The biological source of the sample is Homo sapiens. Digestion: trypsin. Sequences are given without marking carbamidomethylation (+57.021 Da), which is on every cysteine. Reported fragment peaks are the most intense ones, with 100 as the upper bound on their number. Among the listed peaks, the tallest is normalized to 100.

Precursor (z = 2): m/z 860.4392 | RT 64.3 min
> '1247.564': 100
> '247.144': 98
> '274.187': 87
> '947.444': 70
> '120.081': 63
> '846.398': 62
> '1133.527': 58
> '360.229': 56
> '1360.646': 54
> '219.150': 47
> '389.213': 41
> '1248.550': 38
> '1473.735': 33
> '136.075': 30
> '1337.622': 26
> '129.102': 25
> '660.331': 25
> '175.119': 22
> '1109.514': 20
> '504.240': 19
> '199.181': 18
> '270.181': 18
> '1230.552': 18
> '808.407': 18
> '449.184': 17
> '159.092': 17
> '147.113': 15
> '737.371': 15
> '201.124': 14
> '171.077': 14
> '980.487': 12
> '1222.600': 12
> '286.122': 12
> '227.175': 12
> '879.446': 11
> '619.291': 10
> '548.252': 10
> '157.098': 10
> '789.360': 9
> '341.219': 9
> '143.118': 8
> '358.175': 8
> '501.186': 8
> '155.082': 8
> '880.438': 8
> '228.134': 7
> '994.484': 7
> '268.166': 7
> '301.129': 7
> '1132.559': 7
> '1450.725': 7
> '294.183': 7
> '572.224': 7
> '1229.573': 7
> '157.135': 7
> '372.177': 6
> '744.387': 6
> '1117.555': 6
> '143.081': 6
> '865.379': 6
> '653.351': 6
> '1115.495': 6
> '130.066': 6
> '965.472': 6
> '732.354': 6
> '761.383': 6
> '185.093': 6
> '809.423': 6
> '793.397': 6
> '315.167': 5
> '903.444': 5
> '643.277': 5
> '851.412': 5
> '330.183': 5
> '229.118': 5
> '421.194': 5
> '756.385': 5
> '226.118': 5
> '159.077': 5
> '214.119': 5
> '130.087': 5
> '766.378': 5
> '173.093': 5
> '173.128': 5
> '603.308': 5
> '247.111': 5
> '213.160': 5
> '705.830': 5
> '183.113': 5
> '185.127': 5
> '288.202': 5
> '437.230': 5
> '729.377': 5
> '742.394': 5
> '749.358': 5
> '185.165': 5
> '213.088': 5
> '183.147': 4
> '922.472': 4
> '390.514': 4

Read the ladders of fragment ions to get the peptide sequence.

The 2+ precursor ion, m/z 860.4392, has neutral mass 1718.864 Da.

Take water plus a proton (19.018) as the start and read the y series from the C-terminus:
y1 175.119: +156.101 = R
y2 274.187: +99.068 = V
y3 389.213: +115.026 = D
y4 504.240: +115.027 = perhaps D
y5 603.308: +99.068 = V
y6 660.331: +57.023 = G
y? 846.398: +186.067 = a mass that would fit W, or A + D, or E + G
y? 947.444: +101.046 = T
y? 1133.527: +186.083 = W
y? 1247.564: +114.037 = N
y? 1360.646: +113.082 = L/I
y? 1473.735: +113.089 = L/I
Whole peptide (MH+) minus the last y ion: 246.14 = a mass that would fit F + V

b series, N-terminal residue first, counted from a proton (1.007):
b2 247.144: +246.137 = a mass that would fit F + V
b3 360.229: +113.085 = L/I
b? 1117.555: +757.326 = a gap, not read here

Sequence with mass gaps: (246.137 Da)LLNWT(186.067 Da)GV(115.027 Da)DVR. Each L may be isoleucine.

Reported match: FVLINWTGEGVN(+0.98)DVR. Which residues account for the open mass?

246.137 = FV (calculated 246.137)
186.067 = GE (calculated 186.064)
115.027 = N(+0.98) (calculated 115.027)
The whole peptide comes to 1718.863 Da, against 1718.864 measured.

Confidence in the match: firm
Assignments: 175.119 y1, 274.187 y2, 389.213 y3, 504.240 y4, 603.308 y5, 660.331 y6, 846.398 y8, 947.444 y9, 1133.527 y10, 1247.564 y11, 1360.646 y12, 1473.735 y13, 737.371 y13^2+, 247.144 b2, 360.229 b3, 1117.555 b10, 1230.552 y11-NH3, 219.150 a2, 129.102 internal GV-CO, 157.098 internal GV, 159.077 internal TG, 185.165 internal VL-CO, 199.181 internal LI-CO, 213.160 internal VL, 227.175 internal LI, 228.134 internal IN, 301.129 internal NW, 341.219 internal LIN, 120.081 imm. F, 159.092 imm. W